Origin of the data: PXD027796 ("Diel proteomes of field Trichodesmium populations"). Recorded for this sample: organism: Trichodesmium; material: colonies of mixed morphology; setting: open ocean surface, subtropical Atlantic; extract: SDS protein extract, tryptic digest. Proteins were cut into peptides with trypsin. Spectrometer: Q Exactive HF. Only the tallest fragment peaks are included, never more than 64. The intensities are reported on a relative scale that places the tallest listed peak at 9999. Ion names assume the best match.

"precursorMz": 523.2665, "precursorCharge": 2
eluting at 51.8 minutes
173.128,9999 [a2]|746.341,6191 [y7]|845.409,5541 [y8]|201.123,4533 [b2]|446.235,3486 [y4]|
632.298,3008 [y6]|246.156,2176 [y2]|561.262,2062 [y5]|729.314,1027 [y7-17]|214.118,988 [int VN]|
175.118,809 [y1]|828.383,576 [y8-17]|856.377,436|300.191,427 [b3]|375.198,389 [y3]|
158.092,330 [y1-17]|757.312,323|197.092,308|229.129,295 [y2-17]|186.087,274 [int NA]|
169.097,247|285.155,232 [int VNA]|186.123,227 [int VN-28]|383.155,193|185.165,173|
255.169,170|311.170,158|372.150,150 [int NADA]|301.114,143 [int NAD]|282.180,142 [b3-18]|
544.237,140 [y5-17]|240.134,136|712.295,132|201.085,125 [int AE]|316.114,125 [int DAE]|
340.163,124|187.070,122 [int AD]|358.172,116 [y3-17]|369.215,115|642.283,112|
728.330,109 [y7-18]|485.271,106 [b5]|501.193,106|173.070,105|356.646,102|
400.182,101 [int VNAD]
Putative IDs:
#1 SIVNADAEAR, probability 0.99
Explained intensity: 94% | Backbone bonds with an ion: 8 of 9 | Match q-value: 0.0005 | Observed mass: 1044.518 Da | Order not shown by the fragments: S1-I2